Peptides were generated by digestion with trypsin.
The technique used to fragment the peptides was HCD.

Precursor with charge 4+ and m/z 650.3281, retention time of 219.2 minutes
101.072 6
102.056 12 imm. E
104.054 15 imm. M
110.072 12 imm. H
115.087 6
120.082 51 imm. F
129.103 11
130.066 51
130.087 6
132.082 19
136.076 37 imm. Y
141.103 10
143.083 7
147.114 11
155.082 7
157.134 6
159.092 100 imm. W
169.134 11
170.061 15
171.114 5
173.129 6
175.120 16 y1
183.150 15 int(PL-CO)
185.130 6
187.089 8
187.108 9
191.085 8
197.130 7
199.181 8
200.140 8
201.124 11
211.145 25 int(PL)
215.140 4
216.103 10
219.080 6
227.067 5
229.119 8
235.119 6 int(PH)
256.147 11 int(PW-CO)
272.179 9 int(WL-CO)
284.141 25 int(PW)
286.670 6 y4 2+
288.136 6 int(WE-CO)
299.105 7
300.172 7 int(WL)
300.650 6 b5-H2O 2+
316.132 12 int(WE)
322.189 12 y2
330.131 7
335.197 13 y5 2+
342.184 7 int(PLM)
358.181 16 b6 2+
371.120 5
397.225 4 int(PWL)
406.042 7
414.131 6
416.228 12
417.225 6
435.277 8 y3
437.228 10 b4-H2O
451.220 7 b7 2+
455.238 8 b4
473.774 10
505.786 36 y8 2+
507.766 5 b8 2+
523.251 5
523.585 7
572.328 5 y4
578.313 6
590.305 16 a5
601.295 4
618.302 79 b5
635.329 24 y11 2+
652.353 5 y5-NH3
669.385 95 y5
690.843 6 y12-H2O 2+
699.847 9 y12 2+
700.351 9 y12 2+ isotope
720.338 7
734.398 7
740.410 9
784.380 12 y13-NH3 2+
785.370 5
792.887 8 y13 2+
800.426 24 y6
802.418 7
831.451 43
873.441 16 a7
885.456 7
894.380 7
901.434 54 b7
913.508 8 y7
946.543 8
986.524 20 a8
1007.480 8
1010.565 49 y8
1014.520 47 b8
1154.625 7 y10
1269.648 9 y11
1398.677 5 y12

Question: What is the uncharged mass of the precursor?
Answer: Taking the proton mass 1.00728 off the m/z and then multiplying by 4 gives 2597.283 Da.

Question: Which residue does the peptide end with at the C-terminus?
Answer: Arginine, R.

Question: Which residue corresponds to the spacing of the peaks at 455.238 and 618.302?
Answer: The spacing comes out at 163.064. That corresponds to tyrosine (Y), residue mass 163.063.

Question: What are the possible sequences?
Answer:
1. RNPSYPWLWEDGSPLMPHLFR | 99%

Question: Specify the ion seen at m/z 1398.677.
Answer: The signal at m/z 1398.677 is annotated y12: the last 12 residues (EDGSPLMPHLFR), charge 1+.